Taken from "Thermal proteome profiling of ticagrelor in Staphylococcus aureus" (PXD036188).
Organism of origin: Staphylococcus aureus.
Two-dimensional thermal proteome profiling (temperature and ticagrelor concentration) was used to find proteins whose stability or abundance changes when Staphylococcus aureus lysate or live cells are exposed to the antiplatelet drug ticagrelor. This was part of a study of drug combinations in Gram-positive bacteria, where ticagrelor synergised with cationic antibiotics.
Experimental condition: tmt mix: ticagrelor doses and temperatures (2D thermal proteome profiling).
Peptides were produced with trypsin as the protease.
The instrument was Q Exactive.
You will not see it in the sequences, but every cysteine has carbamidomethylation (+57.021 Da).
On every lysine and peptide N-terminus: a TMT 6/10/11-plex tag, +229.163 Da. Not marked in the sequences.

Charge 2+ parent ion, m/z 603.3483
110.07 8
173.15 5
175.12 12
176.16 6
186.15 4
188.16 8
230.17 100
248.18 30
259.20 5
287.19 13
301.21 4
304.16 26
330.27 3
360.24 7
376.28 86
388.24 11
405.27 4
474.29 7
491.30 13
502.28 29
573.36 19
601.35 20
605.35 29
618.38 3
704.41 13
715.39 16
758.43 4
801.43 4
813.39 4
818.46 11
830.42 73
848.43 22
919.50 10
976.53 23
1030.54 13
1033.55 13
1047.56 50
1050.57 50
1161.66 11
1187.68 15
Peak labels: 376.28 y1 +K; 491.30 y2 +D; 605.35 y3 +N; 704.41 y4 +V; 818.46 y5 +N; 919.50 y6 +T; 287.19 b1 +G; 388.24 b2 +T; 502.28 b3 +N; 601.35 b4 +V; 715.39 b5 +N; 830.42 b6 +D; 801.43 y5-NH3; 813.39 b6-NH3; 259.20 a1; 360.24 a2; 474.29 a3; 573.36 a4; 230.17 tag ion
Assignment: GTNVNDK - 0.99
Calculated mass: 1204.6817 Da; Precursor mass error: +0.2 ppm; Intensity explained: 60%; Bonds covered: 6 of 6; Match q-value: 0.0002; Observed mass: 1204.682 Da; Order taken from the database: none